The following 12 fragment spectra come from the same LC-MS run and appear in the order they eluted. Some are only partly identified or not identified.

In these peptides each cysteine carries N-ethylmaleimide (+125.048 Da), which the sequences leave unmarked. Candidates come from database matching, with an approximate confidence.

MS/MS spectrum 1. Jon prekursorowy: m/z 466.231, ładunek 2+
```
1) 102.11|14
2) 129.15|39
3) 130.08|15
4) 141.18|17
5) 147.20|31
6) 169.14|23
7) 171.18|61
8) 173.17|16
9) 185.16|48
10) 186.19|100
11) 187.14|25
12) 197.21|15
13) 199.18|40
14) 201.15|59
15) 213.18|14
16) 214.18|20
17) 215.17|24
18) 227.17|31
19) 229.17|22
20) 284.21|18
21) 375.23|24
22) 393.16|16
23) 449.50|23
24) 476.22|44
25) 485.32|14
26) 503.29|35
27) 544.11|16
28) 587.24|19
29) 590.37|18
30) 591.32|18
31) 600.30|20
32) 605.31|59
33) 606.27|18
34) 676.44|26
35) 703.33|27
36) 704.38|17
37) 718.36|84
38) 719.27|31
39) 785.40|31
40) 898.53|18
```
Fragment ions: 147.20 y1 +K, 375.23 y2 +C, 476.22 y3 +T, 605.31 y4 +E, 718.36 y5 +I, 214.18 b2 +NV, 785.40 b6, 129.15 y1-H2O, 587.24 y4-H2O, 197.21 b2-NH3, 186.19 a2, 606.27 y4 iso1, 719.27 y5 iso1
Best match: NVIETCK 0.99

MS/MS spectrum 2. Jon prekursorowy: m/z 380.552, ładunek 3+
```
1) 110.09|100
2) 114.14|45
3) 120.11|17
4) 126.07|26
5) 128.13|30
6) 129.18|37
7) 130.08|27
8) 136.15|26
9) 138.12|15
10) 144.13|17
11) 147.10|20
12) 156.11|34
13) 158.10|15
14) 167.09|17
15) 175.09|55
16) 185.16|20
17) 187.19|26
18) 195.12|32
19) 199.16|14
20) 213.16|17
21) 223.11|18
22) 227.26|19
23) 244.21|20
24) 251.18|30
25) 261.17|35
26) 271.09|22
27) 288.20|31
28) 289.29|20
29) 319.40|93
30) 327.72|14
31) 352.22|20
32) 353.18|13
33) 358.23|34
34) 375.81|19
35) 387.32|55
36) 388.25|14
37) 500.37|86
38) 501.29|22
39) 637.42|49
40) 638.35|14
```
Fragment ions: 175.09 y1 +R, 288.20 y2 +L, 227.26 b2 +LL, 158.10 y1-NH3, 271.09 y2-NH3, 199.16 a2
Best match: LLQAPDVDLR 0.55; alternatively RMVLHIQDK 0.05; alternatively another sequence or form 0.40
The evidence is split between these peptides.

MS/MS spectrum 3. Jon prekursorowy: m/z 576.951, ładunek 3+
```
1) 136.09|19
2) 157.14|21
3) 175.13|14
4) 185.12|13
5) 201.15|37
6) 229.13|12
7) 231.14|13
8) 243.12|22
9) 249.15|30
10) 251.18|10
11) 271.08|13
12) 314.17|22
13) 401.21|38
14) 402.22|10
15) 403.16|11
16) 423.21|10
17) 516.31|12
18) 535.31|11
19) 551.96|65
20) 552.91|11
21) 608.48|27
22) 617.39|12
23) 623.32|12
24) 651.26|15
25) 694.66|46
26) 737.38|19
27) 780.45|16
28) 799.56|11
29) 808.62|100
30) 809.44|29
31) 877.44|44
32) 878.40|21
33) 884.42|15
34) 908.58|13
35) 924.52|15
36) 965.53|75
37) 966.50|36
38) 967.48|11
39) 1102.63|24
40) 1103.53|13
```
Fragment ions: 175.13 y1 +R, 401.21 y3 +LL, 201.15 y3++, 516.31 y4 +D, 617.39 y5 +T, 780.45 y6 +Y, 908.58 y7 +Q, 965.53 y8 +G, 1102.63 y9 +H, 551.96 y9++, 608.48 y10++ +I, 694.66 y12++ +GD, 808.62 y13++ +C, 157.14 y1-H2O, 799.56 y13-H2O++, 314.17 a2, 136.09 immonium Y, 402.22 y3 iso1, 966.50 y8 iso1, 1103.53 y9 iso1
Best match: ICGDIHGQYTDLLR 0.99

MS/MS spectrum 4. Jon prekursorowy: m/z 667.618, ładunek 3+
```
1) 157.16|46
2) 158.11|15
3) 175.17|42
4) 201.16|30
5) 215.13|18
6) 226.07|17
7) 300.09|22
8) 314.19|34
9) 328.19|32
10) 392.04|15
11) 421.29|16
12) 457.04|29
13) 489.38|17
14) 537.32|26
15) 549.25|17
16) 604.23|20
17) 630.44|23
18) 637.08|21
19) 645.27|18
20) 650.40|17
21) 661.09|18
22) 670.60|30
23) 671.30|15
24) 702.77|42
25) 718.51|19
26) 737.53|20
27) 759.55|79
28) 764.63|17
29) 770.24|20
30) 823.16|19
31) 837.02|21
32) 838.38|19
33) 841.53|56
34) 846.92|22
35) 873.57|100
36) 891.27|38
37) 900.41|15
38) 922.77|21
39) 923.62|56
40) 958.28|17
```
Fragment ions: 175.17 y1 +R, 421.29 y3 +MD, 770.24 y6 +M[Oxidation]SD, 645.27 y10++, 702.77 y11++ +D, 759.55 y12++ +I, 873.57 y13++ +C, 922.77 y14++ +V, 157.16 b2 +GV, 841.53 b7
Best match: GVVCIDEFDKM[Oxidation]SDMDR 0.95

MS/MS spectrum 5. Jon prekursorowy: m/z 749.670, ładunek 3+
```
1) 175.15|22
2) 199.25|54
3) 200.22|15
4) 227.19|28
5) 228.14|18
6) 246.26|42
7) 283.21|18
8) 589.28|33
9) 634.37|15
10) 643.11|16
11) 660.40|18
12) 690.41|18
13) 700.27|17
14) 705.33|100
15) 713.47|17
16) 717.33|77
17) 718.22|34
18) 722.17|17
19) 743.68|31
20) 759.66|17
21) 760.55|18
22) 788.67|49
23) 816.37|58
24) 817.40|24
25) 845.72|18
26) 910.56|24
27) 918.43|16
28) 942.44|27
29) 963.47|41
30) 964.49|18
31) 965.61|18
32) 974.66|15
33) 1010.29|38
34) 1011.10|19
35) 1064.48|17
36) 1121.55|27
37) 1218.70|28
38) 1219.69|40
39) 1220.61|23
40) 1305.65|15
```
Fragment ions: 175.15 y1 +R, 246.26 y2 +A, 589.28 y4 +CD, 717.33 y5 +Q, 816.37 y6 +V, 963.47 y7 +F, 1064.48 y8 +T, 1121.55 y9 +G, 1305.65 y11 +PS, 283.21 b3 +GPQ, 942.44 b8, 643.11 b12++, 700.27 y5-NH3, 743.68 parent-H2O+++, 718.22 y5 iso1, 817.40 y6 iso1, 964.49 y7 iso1
Best match: GPQLFHM[Oxidation]DPSGTFVQCDAR 0.99

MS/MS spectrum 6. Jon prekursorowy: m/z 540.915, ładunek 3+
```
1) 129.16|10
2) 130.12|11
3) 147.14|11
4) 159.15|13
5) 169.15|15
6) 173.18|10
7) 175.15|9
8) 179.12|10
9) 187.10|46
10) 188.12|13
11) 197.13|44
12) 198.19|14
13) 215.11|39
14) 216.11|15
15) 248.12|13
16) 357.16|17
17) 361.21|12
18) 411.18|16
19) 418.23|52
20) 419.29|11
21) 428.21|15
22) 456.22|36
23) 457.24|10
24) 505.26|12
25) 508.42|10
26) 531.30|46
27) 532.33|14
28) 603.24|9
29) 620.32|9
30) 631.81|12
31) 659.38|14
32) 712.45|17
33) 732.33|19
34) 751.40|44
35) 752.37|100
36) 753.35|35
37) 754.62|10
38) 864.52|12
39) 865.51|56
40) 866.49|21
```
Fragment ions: 175.15 y1 +R, 361.21 y3 +GE, 418.23 y4 +G, 531.30 y5 +I, 659.38 y6 +Q, 357.16 b2 +CQ, 456.22 b3 +V, 603.24 b4 +F, 732.33 b5 +E, 428.21 a3, 419.29 y4 iso1, 457.24 b3 iso1, 532.33 y5 iso1
Best match: CQVFEETQIGGER 0.99

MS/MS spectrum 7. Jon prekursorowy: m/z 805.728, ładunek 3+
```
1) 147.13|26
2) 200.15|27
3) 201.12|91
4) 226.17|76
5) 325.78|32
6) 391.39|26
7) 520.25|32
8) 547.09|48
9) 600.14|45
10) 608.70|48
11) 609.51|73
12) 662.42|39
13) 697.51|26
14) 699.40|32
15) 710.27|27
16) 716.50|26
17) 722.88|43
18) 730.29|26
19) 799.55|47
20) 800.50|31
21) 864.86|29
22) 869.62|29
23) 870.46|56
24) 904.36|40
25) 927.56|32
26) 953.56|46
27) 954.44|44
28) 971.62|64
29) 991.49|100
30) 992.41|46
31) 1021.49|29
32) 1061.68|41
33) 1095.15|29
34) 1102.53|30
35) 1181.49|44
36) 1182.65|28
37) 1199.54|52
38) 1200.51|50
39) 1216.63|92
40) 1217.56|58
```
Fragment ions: 147.13 y1 +K, 547.09 y5, 662.42 y6 +D, 904.36 y8 +EL, 991.49 y9 +S, 1216.63 y11 +PQ, 608.70 y11++, 722.88 y12++ +C, 799.55 b8, 870.46 b9 +A, 971.62 b10 +T, 1199.54 b11 +C, 600.14 b11++, 391.39 b8-H2O++, 800.50 b8 iso1, 992.41 y9 iso1, 1217.56 y11 iso1
Best match: DKGGINLTATCPQSELDAETVK 0.90

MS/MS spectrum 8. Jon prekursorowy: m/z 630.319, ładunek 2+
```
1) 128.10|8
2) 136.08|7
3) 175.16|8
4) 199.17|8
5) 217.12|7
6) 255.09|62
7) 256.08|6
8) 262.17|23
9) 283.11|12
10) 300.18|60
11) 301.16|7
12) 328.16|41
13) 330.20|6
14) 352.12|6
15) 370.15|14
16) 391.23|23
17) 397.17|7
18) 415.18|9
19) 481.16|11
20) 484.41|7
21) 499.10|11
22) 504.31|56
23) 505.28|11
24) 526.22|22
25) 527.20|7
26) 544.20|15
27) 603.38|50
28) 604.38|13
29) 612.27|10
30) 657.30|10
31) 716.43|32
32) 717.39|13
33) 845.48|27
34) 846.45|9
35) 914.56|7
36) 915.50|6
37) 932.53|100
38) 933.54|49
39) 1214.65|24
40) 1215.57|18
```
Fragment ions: 175.16 y1 +R, 262.17 y2 +S, 391.23 y3 +E, 504.31 y4 +I, 603.38 y5 +V, 716.43 y6 +L, 845.48 y7 +E, 932.53 y8 +S, 328.16 b2 +CV, 415.18 b3 +S, 544.20 b4 +E, 657.30 b5 +L, 914.56 y8-H2O, 397.17 b3-H2O, 526.22 b4-H2O, 300.18 a2, 505.28 y4 iso1, 604.38 y5 iso1, 717.39 y6 iso1, 846.45 y7 iso1, 933.54 y8 iso1
Best match: CVSELVIESR 0.99

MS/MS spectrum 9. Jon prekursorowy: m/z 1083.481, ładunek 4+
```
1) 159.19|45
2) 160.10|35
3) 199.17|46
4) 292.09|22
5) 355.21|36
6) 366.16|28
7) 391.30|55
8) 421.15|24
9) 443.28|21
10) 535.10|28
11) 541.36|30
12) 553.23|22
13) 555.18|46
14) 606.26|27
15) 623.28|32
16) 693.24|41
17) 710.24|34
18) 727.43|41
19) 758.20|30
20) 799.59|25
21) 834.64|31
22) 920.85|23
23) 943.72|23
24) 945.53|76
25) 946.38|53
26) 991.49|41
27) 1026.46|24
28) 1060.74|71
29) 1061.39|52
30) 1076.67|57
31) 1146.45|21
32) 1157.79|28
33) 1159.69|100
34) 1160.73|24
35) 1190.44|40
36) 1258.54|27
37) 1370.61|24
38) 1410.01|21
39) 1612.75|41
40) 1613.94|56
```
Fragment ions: 391.30 y3 +PFK, 945.53 y8, 1060.74 y9 +D, 1159.69 y10 +V, 1258.54 y11 +V, 1612.75 y14 +PEQ, 1410.01 y23++, 366.16 b3 +MAY, 623.28 b5 +QE, 606.26 b5-NH3, 159.19 immonium W, 946.38 y8 iso1, 1160.73 y10 iso1
Best match: MAYQEYPNSQNWPEDTNFCFQPEQVVDPIQTDPFK 0.90

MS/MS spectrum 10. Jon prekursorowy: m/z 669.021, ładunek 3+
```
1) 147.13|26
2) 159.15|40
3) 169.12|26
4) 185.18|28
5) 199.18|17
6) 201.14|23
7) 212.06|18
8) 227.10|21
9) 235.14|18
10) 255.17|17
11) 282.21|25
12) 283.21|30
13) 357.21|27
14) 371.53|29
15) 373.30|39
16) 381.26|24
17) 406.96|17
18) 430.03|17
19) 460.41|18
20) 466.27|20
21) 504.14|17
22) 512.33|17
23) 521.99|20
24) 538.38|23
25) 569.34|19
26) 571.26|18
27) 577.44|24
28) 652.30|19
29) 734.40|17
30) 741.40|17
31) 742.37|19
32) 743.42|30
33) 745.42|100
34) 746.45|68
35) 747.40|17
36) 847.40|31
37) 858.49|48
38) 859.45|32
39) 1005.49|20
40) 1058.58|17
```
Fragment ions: 147.13 y1 +K, 577.44 y5, 745.42 y7 +PA, 373.30 y7++, 858.49 y8 +L, 430.03 y8++, 235.14 b2 +YA, 734.40 b6, 847.40 b7 +L, 859.45 y8 iso1
Best match: YAICSALAASALPALVMSK 0.90

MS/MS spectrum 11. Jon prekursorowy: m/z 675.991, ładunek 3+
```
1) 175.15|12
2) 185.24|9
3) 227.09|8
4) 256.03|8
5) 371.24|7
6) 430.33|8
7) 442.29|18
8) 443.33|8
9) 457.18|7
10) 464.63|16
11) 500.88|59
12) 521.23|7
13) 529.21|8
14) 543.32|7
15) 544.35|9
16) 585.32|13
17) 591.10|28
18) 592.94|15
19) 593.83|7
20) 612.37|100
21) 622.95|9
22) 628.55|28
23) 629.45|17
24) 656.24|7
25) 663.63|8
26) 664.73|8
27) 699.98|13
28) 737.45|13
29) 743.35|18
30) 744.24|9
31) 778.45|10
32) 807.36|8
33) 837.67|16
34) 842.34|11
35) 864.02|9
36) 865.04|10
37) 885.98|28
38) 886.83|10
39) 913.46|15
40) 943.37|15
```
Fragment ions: 175.15 y1 +R, 656.24 y5, 913.46 y8 +GSL, 628.55 y11++ +DNL, 457.18 b3 +ICD, 585.32 b4 +Q, 500.88 b7++ +WDN, 743.35 a5, 612.37 b15-H2O+++ or b15-NH3+++
Best match: ICDQWDNLGSLTHSRR 0.90

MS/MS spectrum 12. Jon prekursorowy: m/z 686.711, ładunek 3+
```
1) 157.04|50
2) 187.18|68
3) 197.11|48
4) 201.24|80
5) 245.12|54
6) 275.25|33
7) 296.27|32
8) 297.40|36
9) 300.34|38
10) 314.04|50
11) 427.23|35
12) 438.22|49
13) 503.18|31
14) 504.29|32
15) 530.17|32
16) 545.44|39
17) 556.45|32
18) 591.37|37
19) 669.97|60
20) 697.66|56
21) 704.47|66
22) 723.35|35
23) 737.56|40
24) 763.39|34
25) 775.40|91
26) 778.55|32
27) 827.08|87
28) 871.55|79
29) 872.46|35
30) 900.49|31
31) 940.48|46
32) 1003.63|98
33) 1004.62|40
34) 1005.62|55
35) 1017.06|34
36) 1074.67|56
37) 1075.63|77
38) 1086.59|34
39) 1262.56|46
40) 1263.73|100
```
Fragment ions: 504.29 y4, 591.37 y5 +S, 704.47 y6 +I, 775.40 y7 +A, 1003.63 y8 +C, 1074.67 y9 +A, 1262.56 y11 +GM, 427.23 b10++, 187.18 a2, 296.27 y5++ or b3-H2O, 1004.62 y8 iso1
Best match: ITVVGVGAVGMACAISILMK 0.90

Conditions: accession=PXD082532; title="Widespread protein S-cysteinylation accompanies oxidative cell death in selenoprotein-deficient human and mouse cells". Species in the dataset: Homo sapiens and Mus musculus. The study asks whether disrupting selenocysteine metabolism upstream of GPX4 drives oxidative cell death, measuring protein S-cysteinylation. PSTK-knockout human HT-1080 cells and Txnrd1-knockout mouse Pfa1 cells were treated with or without buthionine sulfoximine to deplete glutathione, in the presence of liproxstatin-1, and cysteinylated, NEM-capped and unmodified cysteines were quantified in the same run. Recorded for this sample: extract: in-gel tryptic digest. Digestion enzyme: trypsin. Note that the data were acquired on Orbitrap Fusion Lumos with HCD fragmentation. Fragment m/z values are accurate only to about 0.5.